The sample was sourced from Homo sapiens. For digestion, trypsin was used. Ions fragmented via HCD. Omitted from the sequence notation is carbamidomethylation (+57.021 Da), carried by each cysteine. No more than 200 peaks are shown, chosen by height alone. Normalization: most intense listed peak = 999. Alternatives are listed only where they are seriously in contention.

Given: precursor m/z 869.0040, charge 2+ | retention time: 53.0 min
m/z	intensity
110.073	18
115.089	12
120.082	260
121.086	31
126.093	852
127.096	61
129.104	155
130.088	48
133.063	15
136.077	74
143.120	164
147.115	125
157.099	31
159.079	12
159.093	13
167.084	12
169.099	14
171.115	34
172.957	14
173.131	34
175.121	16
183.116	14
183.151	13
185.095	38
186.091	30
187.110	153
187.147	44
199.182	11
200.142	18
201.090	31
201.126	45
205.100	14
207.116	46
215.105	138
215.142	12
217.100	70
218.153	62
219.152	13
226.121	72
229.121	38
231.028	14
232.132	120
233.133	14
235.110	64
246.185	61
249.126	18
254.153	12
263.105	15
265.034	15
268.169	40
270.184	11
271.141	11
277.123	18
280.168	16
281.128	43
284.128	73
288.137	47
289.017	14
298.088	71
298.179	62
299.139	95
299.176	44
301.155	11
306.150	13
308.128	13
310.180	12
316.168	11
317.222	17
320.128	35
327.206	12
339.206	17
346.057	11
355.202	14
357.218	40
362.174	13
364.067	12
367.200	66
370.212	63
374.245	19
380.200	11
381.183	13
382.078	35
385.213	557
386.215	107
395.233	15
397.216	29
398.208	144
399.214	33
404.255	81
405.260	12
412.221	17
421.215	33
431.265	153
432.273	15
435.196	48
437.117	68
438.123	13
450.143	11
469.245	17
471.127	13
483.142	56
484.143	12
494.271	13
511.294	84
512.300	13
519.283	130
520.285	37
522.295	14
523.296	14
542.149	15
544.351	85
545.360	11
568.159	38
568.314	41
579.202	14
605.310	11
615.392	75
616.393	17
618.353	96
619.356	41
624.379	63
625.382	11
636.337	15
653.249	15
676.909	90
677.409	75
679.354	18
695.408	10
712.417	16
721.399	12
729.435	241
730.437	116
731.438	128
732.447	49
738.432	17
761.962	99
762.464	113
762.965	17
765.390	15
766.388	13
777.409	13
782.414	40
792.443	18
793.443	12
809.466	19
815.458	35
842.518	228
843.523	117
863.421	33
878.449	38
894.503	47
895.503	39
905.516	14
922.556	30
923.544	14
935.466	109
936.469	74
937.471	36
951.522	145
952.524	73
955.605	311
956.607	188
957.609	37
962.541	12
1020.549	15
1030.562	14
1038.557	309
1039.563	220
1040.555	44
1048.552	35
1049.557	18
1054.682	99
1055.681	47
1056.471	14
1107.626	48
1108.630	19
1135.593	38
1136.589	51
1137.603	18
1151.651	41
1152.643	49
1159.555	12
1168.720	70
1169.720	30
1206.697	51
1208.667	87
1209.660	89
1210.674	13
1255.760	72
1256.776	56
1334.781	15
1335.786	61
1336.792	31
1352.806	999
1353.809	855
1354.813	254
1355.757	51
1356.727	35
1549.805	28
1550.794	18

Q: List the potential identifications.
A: DVK[+42.0106]PSNVLINALGQVK
Confidence in the match: 85%
Other candidates: [+42.0106]-DVKPSNVLINALGQVK (15%)
Same sequence; the site is what is uncertain.

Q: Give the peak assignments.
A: 1352.806 is y13; 1353.809 is y13 isotope; 126.093 is immonium K(ac)-NH3; 385.213 is b3; 955.605 is y9; 1354.813 is y13 2nd isotope; 729.435 is y7; 842.518 is y8; 956.607 is y9 isotope; 143.120 is immonium K(ac); 129.104 is y1-H2O; 431.265 is y4; 187.110 is a2; 398.208 is int PSNV; 215.105 is b2; 147.115 is y1; 843.523 is y8 isotope; 730.437 is y7 isotope; 762.464 is y14++ isotope; 386.215 is b3 isotope; 761.962 is y14++; 1054.682 is y10; 299.139 is int PSN; 676.909 is y13++; 544.351 is y5; 511.294 is int PSNVL; 677.409 is y13++ isotope; 615.392 is y6; 1255.760 is y12; 1168.720 is y11; 367.200 is b3-H2O; 624.379 is int PSNVLI; 370.212 is int ALGQ; 127.096 is immonium K(ac)-NH3 isotope; 1335.786 is y13-NH3; 246.185 is y2; 130.088 is y1-NH3; 1055.681 is y10 isotope; 299.176 is int INA; 281.128 is int PSN-H2O; 268.169 is int K[+42.0106]P; 357.218 is a3; 782.414 is b7; 185.095 is int PS; 957.609 is y9 2nd isotope; 171.115 is int LG; 399.214 is int PSNV isotope; 157.099 is int PS-CO; 1336.792 is y13-NH3 isotope; 186.091 is int NA; 1169.720 is y11 isotope; 374.245 is y3; 762.965 is y14++ 2nd isotope; 616.393 is y6 isotope; 469.245 is int K[+42.0106]PSN; 432.273 is y4 isotope; 765.390 is b7-NH3; 355.202 is int K[+42.0106]PS; 766.388 is b7-NH3 isotope; 512.300 is int PSNVL isotope; 167.084 is int PS-H2O; 327.206 is int NVL; 545.360 is y5 isotope; 625.382 is int PSNVLI isotope; 270.184 is int VK[+42.0106]; 301.155 is int SNV

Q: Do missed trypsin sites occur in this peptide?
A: The peptide contains none.

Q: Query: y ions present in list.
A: y1, y2, y3, y4, y5, y6, y7, y8, y9, y10, y11, y12, y13 and y14.

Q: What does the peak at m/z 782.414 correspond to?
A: The m/z 782.414 peak is b7, meaning the first 7 residues (DVKPSNV), charge 1+.

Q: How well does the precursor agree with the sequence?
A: Since the calculated m/z is 868.9989, the error works out to +5.9 ppm.